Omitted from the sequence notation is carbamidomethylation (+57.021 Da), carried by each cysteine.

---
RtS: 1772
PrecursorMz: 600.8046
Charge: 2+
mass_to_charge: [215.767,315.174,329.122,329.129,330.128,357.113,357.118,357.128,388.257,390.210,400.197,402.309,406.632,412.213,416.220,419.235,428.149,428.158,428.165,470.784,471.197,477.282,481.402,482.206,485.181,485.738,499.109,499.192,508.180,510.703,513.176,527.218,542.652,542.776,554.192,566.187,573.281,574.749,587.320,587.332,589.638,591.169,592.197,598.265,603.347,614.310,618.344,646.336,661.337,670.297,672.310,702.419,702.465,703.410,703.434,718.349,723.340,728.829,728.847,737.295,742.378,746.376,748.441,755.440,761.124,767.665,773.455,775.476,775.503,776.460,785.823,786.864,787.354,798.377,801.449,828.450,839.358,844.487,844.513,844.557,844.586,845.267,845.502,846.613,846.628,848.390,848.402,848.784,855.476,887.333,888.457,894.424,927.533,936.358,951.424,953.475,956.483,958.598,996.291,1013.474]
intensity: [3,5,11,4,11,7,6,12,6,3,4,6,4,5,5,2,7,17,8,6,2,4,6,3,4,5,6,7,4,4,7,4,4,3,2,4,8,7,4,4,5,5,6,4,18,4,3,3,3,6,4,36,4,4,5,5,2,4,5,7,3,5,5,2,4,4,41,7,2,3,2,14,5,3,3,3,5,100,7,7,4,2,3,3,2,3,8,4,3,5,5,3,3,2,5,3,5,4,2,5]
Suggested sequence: Y[Phospho]LAAVNTGAIK, probability 99%
Molecular formula: C51H86N13O18P
Calculated mass: 1199.5951 Da
Error: -0.4 ppm
Explained intensity: 38%
Cleavages seen: 5 of 10
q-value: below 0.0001
Explained peaks:
y4 388.26
y6 603.35
y7 702.42
y8 773.46
y9 844.49
b2 357.12
b3 428.16
b4 499.19
b5 598.27
y8-H2O 755.44
y10-NH3++ 470.78
a2 329.13

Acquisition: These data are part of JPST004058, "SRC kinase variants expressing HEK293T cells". The sample comes from Homo sapiens. Sample details: strain: HEK293T; material: cell lysate; extract: TiO2 phosphopeptide enrichment. Proteins were digested with trypsin.